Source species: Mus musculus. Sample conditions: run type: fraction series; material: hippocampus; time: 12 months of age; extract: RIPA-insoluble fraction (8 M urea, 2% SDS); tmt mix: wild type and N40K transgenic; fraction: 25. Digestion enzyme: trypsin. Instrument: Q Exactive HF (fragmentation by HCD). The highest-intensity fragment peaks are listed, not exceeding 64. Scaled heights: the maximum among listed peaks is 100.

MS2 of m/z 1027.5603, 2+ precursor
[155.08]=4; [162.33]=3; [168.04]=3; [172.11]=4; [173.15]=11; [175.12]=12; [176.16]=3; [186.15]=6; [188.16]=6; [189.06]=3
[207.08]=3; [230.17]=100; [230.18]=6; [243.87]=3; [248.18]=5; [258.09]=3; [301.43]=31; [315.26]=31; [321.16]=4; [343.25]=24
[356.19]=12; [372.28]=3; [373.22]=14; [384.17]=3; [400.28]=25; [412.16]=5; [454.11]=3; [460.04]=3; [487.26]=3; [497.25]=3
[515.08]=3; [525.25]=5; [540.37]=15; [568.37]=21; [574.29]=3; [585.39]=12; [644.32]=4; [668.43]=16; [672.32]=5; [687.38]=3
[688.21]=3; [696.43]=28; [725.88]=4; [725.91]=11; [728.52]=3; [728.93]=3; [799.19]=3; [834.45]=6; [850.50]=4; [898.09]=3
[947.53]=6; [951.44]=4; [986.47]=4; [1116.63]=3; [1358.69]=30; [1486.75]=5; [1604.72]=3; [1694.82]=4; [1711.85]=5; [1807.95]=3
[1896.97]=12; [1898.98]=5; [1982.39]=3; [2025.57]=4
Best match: [TMT6plex]-LGPAQPGPC[Carbamidomethyl]LFLSNPTR
Estimated confidence: 99%
Monoisotopic mass: 2053.0982 Da | Precursor mass error: +3.8 ppm | Matched intensity: 67% | Backbone bonds with an ion: 12 of 16 | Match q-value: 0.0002 | Source protein: C-Jun-amino-terminal kinase-interacting protein 2 (Mapk8ip2, Q9ERE9) | Location: 430-446 | Measured neutral mass: 2053.106 Da | Order taken from the database: P3-A4, P6-G7, P8-C9, P15-T16
Identified fragments: [(175.12, "y1"), (373.22, "y3"), (487.26, "y4"), (574.29, "y5"), (687.38, "y6"), (834.45, "y7"), (947.53, "y8"), (1358.69, "y12"), (1486.75, "y13"), (1711.85, "y16"), (343.25, "b1"), (400.28, "b2"), (568.37, "b4"), (696.43, "b5"), (850.50, "b7"), (356.19, "y3-NH3"), (1694.82, "y16-NH3"), (315.26, "a1"), (372.28, "a2"), (540.37, "a4"), (668.43, "a5"), (155.08, "GP internal"), (258.09, "PC[Carbamidomethyl] internal"), (412.16, "PGPC[Carbamidomethyl] internal"), (525.25, "PGPC[Carbamidomethyl]L internal"), (672.32, "PGPC[Carbamidomethyl]LF internal"), (230.17, "tag ion")]